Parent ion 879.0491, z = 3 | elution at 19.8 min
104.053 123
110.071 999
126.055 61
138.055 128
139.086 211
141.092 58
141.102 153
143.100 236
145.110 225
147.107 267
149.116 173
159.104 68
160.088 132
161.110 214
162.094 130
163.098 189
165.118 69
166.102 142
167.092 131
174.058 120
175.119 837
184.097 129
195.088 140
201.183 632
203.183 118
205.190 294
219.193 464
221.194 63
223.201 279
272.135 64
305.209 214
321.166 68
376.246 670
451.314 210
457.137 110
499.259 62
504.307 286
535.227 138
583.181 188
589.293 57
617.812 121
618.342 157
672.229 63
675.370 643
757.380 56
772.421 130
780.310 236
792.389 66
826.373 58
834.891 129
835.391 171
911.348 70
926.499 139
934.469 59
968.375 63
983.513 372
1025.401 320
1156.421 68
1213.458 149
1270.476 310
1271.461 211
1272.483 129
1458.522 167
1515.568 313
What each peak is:
175.119: y1
535.227: y5
780.310: y8
911.348: y9
968.375: y10
1025.401: y11
1156.421: y12
1213.458: y13
1270.476: y14
1458.522: y16
1515.568: y17
376.246: b1
504.307: b2
618.342: b4
675.370: b5
772.421: b6
926.499: b8
983.513: b9
589.293: b11++
617.812: b12++
272.135: y2-H2O
167.092: internal GH-CO
195.088: internal GH
104.053: M immonium
110.071: H immonium
305.209: tag ion
Interpretation: [iTRAQ8plex]-AQGGGPPGGHGGMGGMGGMGGMGGMDR - 0.99
Formula: C96[13C]7H167N36[15N]O34S5; Theoretical neutral mass: 2634.1285 Da; Precursor mass error: -1.1 ppm; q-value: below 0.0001; Protein: Heterogeneous nuclear ribonucleoprotein M (A0A3Q1FUW1); Protein's organism: Acanthochromis polyacanthus; Order not fixed by the main ion series: P7-G8, G20-M22, G23-D26

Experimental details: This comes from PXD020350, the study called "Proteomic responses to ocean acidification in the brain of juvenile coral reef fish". Taxonomy: Acanthochromis polyacanthus. Sample details: material: whole brain; time: juvenile, 5 weeks old; extract: protein, tryptic peptides, SCX fractionated; mixed channels: control and elevated CO2 (short-term, long-term, inter-generational) for sensitive and tolerant parental phenotypes. Proteins were digested with trypsin. For these measurements the instrument was Q Exactive HF.